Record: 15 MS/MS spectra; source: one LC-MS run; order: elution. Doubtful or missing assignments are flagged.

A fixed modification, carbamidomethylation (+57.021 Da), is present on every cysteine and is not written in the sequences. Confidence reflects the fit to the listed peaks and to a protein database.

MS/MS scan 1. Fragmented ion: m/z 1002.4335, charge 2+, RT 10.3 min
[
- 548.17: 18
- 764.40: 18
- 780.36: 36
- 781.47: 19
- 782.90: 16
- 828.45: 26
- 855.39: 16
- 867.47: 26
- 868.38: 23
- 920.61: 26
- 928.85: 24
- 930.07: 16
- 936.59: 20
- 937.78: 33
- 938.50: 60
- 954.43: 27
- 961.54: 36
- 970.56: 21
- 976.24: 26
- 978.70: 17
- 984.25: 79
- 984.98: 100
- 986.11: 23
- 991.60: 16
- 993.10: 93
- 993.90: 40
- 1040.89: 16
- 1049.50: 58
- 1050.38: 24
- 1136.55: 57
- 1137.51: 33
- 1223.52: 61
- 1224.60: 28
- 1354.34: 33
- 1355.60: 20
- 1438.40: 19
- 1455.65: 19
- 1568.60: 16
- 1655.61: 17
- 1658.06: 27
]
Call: KMSGGSTMSSGGGNTNNSNSK with an M+1 precursor [0.99]
Marked peaks: 548.17 (b6); 764.40 (y7); 780.36 (b8); 781.47 (b8+i); 828.45 (b18(2+)); 867.47 (b9); 928.85 (b20(2+) or y20-H2O(2+)); 937.78 (y20(2+)); 954.43 (b10); 993.10 (prec-H2O(2+)); 1049.50 (y11); 1050.38 (y11+i); 1136.55 (y12); 1137.51 (y12+i); 1223.52 (y13); 1224.60 (y13+i); 1455.65 (y15); 1568.60 (b17); 1655.61 (b18)

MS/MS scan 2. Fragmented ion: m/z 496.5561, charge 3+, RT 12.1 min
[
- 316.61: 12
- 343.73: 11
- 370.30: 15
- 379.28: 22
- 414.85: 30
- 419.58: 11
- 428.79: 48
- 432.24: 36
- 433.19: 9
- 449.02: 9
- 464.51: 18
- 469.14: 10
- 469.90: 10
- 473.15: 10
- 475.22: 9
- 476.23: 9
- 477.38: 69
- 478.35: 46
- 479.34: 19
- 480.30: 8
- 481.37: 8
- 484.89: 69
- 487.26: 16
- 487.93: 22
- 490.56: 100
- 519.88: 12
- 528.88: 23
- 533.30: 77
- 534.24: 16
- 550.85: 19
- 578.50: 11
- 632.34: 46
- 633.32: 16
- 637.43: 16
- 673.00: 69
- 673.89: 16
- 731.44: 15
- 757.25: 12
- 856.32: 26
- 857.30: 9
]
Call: CGDEHSAVVTGNNK [0.90]
Marked peaks: 343.73 (b6(2+)); 370.30 (b7-H2O(2+)); 379.28 (b7(2+)); 428.79 (b8(2+)); 432.24 (y4); 433.19 (y4+i); 490.56 (prec-H2O(3+)); 519.88 (b10-H2O(2+)); 528.88 (b10(2+)); 533.30 (y5); 534.24 (y5+i); 578.50 (y11(2+)); 632.34 (y6); 633.32 (y6+i); 731.44 (y7); 757.25 (b7); 856.32 (b8); 857.30 (b8+i)

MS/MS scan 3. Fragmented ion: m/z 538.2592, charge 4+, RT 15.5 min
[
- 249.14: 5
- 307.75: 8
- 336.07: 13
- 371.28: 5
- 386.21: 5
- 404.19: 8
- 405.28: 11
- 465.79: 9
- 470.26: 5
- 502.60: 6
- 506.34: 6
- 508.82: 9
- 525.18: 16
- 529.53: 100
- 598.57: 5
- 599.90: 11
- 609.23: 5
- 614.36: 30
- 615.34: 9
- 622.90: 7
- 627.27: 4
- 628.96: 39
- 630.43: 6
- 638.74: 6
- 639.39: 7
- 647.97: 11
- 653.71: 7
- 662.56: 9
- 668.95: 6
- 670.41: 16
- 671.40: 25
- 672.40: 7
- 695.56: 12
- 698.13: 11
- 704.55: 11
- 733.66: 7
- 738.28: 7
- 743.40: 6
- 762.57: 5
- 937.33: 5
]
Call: EHSGSEEAQKPNLEGSVSHK [0.99]
Marked peaks: 249.14 (b2-H2O); 307.75 (y6(2+)); 336.07 (b3-H2O); 371.28 (y3); 465.79 (y13(3+)); 508.82 (y14(3+)); 525.18 (y10-H2O(2+)); 598.57 (y11(2+)); 599.90 (y17(3+)); 609.23 (b6-H2O); 614.36 (y6); 615.34 (y6+i); 627.27 (b6); 628.96 (y18(3+)); 647.97 (b12(2+)); 662.56 (y12(2+)); 695.56 (b13-H2O(2+)); 698.13 (y13(2+)); 704.55 (b13(2+)); 738.28 (b7-H2O); 743.40 (y7); 762.57 (y14(2+)); 937.33 (b9-H2O)

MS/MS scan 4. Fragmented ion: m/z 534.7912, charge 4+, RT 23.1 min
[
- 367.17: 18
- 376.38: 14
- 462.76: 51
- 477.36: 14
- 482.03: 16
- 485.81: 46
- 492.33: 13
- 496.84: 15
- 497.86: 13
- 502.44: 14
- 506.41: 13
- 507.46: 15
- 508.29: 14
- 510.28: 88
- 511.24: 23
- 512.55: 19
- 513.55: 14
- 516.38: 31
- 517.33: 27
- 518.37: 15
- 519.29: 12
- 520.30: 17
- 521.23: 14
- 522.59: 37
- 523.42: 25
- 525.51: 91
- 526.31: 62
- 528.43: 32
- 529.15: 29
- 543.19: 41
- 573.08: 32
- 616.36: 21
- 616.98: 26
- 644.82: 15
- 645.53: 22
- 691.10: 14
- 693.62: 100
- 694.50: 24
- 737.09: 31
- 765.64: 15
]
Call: RDTHPGSPGSPGPALRPLPAR [0.90]
Marked peaks: 376.38 (b7(2+)); 462.76 (y14(3+)); 496.84 (b10(2+)); 510.28 (b4); 511.24 (b4+i); 543.19 (y17(3+)); 573.08 (y11(2+)); 616.36 (y12(2+)); 644.82 (y13(2+)); 693.62 (y14(2+)); 737.09 (y15(2+)); 765.64 (y16(2+))

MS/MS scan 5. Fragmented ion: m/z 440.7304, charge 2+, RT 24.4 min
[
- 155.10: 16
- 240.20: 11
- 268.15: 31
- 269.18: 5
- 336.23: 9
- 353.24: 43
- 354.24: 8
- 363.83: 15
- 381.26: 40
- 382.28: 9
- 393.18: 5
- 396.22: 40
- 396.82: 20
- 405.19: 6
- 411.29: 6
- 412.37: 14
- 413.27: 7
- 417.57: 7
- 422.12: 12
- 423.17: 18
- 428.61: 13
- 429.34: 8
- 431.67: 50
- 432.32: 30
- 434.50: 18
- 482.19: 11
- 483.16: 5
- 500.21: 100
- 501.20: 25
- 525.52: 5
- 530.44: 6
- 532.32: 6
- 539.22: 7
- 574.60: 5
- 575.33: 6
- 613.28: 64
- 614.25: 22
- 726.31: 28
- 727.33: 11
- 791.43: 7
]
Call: GPLLGHTDA [0.99]
Marked peaks: 155.10 (b2); 240.20 (a3); 268.15 (b3); 363.83 (y7(2+)); 381.26 (b4); 382.28 (b4+i); 396.22 (b8(2+)); 412.37 (y8(2+)); 431.67 (prec-H2O(2+)); 482.19 (y5-H2O); 500.21 (y5); 501.20 (y5+i); 575.33 (b6); 613.28 (y6); 614.25 (y6+i); 726.31 (y7); 727.33 (y7+i); 791.43 (b8)

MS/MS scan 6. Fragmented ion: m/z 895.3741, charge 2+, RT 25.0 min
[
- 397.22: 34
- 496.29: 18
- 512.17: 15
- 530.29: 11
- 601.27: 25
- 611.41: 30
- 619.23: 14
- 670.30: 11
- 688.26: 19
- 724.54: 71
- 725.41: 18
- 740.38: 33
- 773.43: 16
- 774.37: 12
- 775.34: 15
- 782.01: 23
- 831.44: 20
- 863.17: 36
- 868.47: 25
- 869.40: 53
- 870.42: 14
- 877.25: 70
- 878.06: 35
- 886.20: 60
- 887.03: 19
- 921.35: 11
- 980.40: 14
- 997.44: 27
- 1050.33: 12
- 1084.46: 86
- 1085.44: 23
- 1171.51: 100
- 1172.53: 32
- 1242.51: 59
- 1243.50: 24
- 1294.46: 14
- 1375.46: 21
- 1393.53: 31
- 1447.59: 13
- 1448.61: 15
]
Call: EDSSEASSQEEDVLQH [0.99]
Marked peaks: 397.22 (y3); 496.29 (y4); 530.29 (b5-H2O); 601.27 (b6-H2O); 611.41 (y5); 619.23 (b6); 688.26 (b7-H2O); 740.38 (y6); 773.43 (y14(2+)); 775.34 (b8-H2O); 869.40 (y7); 870.42 (y7+i); 886.20 (prec-H2O(2+)); 921.35 (b9); 980.40 (y8-NH3); 997.44 (y8); 1050.33 (b10); 1084.46 (y9); 1085.44 (y9+i); 1171.51 (y10); 1172.53 (y10+i); 1242.51 (y11); 1243.50 (y11+i); 1294.46 (b12); 1375.46 (b13-H2O); 1393.53 (b13)

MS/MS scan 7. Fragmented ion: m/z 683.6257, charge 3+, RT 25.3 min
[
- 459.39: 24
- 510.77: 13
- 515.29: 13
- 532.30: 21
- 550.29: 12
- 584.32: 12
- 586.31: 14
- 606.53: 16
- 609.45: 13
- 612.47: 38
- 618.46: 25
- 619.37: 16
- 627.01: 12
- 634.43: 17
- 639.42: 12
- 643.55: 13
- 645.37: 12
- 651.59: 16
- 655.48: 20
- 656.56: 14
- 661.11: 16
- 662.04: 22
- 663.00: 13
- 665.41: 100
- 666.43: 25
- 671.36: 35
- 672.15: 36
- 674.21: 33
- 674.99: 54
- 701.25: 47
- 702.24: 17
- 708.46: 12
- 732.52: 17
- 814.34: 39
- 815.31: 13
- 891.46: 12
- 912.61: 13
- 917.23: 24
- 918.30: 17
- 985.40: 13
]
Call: YKQDVEGAESQLDEDEHG [0.90]
Marked peaks: 510.77 (b9(2+)); 515.29 (y9(2+)); 586.31 (y5); 609.45 (b11-H2O(2+)); 618.46 (b11(2+)); 634.43 (b5); 674.99 (b12(2+)); 701.25 (y6); 702.24 (y6+i); 708.46 (y13(2+)); 732.52 (b13(2+)); 814.34 (y7); 891.46 (b8)

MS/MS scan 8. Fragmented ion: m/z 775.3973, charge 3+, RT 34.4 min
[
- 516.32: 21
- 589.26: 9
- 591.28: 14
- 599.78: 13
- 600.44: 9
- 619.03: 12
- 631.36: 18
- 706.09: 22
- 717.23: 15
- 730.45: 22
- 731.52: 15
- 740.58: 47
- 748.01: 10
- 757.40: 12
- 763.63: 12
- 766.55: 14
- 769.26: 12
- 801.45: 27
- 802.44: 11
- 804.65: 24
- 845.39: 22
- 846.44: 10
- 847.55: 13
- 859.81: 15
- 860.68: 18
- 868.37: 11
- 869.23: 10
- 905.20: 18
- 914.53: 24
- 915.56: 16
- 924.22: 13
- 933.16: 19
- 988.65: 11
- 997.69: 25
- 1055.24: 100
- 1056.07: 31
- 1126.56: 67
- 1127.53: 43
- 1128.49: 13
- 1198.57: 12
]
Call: SKDEEQKPQQRPDLAVDVLE [0.90]
Marked peaks: 589.26 (b5); 599.78 (b10(2+)); 717.23 (b6); 740.58 (y13(2+)); 804.65 (y14(2+)); 845.39 (b7); 846.44 (b7+i); 868.37 (y15(2+)); 933.16 (y16(2+)); 997.69 (y17(2+)); 1055.24 (y18(2+)); 1126.56 (y10); 1127.53 (y10+i); 1198.57 (b10)

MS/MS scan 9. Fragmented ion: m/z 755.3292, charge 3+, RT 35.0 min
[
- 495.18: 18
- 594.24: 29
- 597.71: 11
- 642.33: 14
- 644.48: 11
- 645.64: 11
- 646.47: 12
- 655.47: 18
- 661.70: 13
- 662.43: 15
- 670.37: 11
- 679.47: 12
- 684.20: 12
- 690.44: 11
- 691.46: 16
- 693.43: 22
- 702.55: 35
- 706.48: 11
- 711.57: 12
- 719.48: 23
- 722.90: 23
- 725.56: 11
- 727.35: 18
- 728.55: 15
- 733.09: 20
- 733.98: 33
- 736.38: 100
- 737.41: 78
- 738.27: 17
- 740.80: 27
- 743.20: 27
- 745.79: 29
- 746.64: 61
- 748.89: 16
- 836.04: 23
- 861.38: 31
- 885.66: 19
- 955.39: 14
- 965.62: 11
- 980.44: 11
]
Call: EHEFVELACQCPAVVCCR [0.90]
Marked peaks: 495.18 (y3); 594.24 (y4); 642.33 (b5); 655.47 (y10(2+)); 693.43 (y5 or b11-H2O(2+)); 702.55 (b11(2+)); 836.04 (b14(2+)); 861.38 (y7); 885.66 (b15(2+)); 955.39 (b8); 965.62 (b16(2+))

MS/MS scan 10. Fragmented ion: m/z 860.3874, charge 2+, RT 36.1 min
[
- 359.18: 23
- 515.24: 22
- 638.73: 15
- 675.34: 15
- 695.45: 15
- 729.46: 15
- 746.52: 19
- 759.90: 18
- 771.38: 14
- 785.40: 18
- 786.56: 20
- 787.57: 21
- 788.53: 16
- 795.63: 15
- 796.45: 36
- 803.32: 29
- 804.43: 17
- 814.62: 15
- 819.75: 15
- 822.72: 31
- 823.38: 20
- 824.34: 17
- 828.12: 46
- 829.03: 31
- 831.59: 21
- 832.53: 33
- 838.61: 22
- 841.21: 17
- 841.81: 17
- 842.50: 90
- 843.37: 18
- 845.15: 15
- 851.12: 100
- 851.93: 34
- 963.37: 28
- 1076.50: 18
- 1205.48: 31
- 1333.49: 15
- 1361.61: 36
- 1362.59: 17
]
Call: CLIQELCQCRPGEG [0.99]
Marked peaks: 359.18 (y4 or a3); 515.24 (y5 or b4); 675.34 (y6); 729.46 (a6); 771.38 (y13-H2O(2+)); 785.40 (y7-H2O); 803.32 (y7); 804.43 (y7+i); 851.12 (prec-H2O(2+)); 963.37 (y8); 1076.50 (y9); 1205.48 (y10); 1333.49 (y11); 1361.61 (b10); 1362.59 (b10+i)

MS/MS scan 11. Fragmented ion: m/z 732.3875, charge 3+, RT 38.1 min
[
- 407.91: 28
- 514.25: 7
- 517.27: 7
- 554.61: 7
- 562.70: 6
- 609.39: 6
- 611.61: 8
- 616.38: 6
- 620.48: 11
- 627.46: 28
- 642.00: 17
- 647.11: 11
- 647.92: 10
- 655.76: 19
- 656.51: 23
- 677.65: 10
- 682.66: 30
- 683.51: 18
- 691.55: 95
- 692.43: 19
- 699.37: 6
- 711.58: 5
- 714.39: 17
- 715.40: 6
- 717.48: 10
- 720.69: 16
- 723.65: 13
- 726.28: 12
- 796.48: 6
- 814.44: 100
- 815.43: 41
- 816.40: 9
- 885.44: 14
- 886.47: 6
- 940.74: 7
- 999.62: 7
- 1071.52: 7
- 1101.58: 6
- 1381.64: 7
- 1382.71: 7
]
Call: QLGDRLNVEVDAAPTVDLNR [0.90]
Marked peaks: 407.91 (y7(2+)); 517.27 (y4); 562.70 (b10(2+)); 616.38 (y5); 620.48 (b11(2+)); 647.11 (b12-H2O(2+)); 655.76 (b12(2+)); 691.55 (b13(2+)); 699.37 (y6-H2O); 717.48 (y6); 726.28 (prec-H2O(3+)); 796.48 (y7-H2O); 814.44 (y7); 815.43 (y7+i); 885.44 (y8); 886.47 (y8+i); 1071.52 (y10); 1381.64 (b13); 1382.71 (b13+i)

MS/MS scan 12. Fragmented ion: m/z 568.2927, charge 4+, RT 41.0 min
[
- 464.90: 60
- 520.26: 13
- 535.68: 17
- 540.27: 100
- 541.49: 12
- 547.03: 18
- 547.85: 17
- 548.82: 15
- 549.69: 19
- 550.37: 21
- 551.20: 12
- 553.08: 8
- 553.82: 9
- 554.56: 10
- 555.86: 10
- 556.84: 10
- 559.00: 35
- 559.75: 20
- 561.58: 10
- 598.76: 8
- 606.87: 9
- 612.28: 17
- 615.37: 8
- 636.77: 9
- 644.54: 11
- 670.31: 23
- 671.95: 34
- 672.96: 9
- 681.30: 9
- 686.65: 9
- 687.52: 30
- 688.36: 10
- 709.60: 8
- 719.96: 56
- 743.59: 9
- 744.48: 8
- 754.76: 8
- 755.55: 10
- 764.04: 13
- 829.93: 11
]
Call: LPELMAEKDSLDPSFTHALR [0.80]; something unlisted [0.20]
Marked peaks: 464.90 (y8(2+)); 671.95 (b12(2+)); 687.52 (y18(3+)); 719.96 (y19(3+)); 754.76 (b14-H2O(2+)); 764.04 (b14(2+))

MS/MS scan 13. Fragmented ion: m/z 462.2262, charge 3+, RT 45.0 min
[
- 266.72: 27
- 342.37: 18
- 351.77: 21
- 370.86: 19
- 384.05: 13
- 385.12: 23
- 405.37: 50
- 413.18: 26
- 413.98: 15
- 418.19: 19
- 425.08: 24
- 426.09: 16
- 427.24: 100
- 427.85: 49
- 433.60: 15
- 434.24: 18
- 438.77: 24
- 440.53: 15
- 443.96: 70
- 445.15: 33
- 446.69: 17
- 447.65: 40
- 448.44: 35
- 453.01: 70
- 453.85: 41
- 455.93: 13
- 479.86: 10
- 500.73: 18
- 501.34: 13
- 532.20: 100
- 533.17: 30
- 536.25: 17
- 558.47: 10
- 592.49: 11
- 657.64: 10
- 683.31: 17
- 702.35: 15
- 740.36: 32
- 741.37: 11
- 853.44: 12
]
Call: THPSIFGIFDGHG [0.99]
Marked peaks: 266.72 (y5(2+)); 342.37 (b6(2+)); 351.77 (y7(2+)); 370.86 (b7(2+)); 385.12 (y4); 418.19 (b8-H2O(2+)); 425.08 (y8(2+)); 427.24 (b8(2+)); 500.73 (b9(2+)); 532.20 (y5); 533.17 (y5+i); 536.25 (b5); 558.47 (b10(2+)); 683.31 (b6); 702.35 (y7); 740.36 (b7); 741.37 (b7+i); 853.44 (b8)

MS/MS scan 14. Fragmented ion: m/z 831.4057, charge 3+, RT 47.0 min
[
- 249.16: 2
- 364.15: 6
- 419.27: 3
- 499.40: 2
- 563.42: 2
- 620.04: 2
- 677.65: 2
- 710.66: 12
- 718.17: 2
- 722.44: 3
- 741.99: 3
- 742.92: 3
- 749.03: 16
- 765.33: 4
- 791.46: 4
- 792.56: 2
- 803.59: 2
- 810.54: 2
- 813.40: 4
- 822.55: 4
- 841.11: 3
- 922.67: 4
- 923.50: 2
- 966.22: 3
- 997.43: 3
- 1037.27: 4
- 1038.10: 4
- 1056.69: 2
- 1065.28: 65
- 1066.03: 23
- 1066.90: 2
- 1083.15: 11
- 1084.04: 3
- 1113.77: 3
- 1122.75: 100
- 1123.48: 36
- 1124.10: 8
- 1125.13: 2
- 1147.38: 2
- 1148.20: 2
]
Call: FDPTTSYVVEDLKPNTEYAFR [0.90]
Marked peaks: 499.40 (y8(2+)); 563.42 (y9(2+)); 620.04 (y10(2+)); 741.99 (y12(2+)); 791.46 (y13(2+)); 841.11 (y14(2+)); 922.67 (y15(2+)); 966.22 (y16(2+)); 997.43 (y8)

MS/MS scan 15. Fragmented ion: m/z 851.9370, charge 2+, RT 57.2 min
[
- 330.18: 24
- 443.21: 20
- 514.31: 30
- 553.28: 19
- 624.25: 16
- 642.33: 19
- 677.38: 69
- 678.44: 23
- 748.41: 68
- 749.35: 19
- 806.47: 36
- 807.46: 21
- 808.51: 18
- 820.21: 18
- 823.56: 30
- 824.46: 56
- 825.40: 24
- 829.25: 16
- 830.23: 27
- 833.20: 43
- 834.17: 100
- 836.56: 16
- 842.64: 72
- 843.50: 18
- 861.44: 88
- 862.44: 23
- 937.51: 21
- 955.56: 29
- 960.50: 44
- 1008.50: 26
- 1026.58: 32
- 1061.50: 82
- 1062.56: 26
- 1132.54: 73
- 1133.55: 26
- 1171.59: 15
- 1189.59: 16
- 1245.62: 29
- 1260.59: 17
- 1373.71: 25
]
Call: EEAQLATVLAYALSSH [0.99]
Marked peaks: 330.18 (y3 or b3); 443.21 (y4); 514.31 (y5); 553.28 (b5-H2O); 624.25 (b6-H2O); 642.33 (b6); 677.38 (y6); 678.44 (y6+i); 748.41 (y7); 749.35 (y7+i); 824.46 (b8-H2O); 861.44 (y8); 862.44 (y8+i); 937.51 (b9-H2O); 955.56 (b9); 960.50 (y9); 1008.50 (b10-H2O); 1026.58 (b10); 1061.50 (y10); 1062.56 (y10+i); 1132.54 (y11); 1133.55 (y11+i); 1171.59 (b11-H2O); 1189.59 (b11); 1245.62 (y12); 1260.59 (b12); 1373.71 (y13 or b13)

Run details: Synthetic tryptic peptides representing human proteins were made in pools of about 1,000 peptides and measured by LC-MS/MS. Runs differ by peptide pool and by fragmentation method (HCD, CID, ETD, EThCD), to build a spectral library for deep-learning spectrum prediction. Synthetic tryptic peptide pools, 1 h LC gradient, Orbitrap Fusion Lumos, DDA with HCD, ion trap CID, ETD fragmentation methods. Experimental condition: run type: standard; material: synthetic tryptic peptide pool. Fragmented using CID. Expect fragment mass errors of up to 0.5 m/z. Sample: chemically synthesised peptides.